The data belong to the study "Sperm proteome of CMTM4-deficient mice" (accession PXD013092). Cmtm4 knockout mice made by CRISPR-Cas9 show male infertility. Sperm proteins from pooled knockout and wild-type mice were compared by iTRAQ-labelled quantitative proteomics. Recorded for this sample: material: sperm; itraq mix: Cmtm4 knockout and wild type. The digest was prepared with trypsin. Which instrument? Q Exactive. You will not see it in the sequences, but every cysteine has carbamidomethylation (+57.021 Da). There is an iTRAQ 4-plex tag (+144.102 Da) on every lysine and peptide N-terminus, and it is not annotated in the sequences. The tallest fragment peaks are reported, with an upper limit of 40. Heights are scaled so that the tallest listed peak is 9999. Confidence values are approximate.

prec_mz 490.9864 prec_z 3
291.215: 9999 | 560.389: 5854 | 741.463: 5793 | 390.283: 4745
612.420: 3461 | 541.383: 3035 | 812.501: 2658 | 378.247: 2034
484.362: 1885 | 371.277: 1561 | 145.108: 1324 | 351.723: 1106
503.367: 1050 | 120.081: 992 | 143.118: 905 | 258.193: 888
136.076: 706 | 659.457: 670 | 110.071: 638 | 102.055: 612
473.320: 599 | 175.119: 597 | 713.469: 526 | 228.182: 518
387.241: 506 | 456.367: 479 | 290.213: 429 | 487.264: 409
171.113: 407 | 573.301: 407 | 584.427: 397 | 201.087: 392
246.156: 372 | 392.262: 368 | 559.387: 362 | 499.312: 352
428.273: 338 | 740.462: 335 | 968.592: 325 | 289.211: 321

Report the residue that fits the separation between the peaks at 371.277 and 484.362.
Measured gap 113.085 versus residue mass 113.084: a match to leucine or isoleucine (L/I).

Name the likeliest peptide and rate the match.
{"LLLGAEAVGLVK": 0.99}

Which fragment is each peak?
y1: 291.215
y2: 390.283
y3: 503.367
y4: 560.389
y5: 659.457
b1: 258.193
b2: 371.277
b3: 484.362
b4: 541.383
b5: 612.420
b6: 741.463
b7: 812.501
b9: 968.592
y6-NH3: 713.469
a3: 456.367
a5: 584.427
int(LG-CO): 143.118
int(LG): 171.113
int(AE): 201.087
imm E: 102.055
cleaved tag: 145.108

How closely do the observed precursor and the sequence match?
Error -3.5 ppm vs. calculated m/z 490.9881.

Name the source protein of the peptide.
Anoctamin-10 (Ano10, Q8BH79), residues 79 to 90.

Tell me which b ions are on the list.
b1, b2, b3, b4, b5, b6, b7 and b9.

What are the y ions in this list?
y1, y2, y3, y4 and y5.